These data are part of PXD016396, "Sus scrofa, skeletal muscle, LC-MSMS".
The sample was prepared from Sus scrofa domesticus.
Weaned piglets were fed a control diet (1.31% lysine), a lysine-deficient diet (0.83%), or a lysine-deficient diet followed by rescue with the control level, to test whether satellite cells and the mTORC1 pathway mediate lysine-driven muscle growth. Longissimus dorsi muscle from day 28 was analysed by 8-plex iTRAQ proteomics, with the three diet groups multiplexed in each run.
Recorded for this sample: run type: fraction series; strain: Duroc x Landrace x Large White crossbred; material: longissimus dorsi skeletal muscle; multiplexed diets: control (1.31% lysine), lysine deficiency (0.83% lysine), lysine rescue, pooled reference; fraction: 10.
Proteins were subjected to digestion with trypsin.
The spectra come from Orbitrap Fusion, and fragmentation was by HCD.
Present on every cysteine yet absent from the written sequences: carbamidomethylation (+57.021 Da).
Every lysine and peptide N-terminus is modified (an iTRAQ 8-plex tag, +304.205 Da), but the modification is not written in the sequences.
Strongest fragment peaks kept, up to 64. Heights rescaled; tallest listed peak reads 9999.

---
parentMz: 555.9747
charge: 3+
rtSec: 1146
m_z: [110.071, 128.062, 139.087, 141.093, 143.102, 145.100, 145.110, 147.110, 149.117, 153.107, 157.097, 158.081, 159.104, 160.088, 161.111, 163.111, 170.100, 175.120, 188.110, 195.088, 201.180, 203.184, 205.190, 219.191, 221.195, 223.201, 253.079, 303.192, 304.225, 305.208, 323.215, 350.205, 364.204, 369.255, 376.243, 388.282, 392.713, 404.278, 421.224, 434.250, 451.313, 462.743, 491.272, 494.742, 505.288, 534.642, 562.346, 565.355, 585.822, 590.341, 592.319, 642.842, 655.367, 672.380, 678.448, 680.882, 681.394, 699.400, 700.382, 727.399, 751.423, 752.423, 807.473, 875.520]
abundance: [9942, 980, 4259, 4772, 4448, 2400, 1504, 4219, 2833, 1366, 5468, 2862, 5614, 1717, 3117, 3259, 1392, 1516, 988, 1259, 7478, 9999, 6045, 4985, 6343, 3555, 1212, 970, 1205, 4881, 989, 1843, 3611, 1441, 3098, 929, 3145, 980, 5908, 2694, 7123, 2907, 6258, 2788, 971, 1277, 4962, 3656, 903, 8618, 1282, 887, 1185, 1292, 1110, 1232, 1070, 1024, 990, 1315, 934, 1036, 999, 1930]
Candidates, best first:
1. EGVHGGM[Oxidation]INK | 99%
Mass error: -6.4 ppm
Intensity explained: 37%
Cleavages seen: 9 of 9
Neutral mass: 1664.902 Da
Ion assignments:
* 110.071 = immonium H
* 590.341 = b3
* 451.313 = y1
* 491.272 = b2
* 421.224 = b6^2+
* 562.346 = a3
* 305.208 = tag ion
* 565.355 = y2
* 364.204 = b4^2+
* 392.713 = b5^2+
* 494.742 = b7^2+
* 434.250 = b1
* 875.520 = y6-CH4SO
* 727.399 = b4
* 534.642 = precursor-CH4SO^3+
* 678.448 = y3
* 699.400 = a4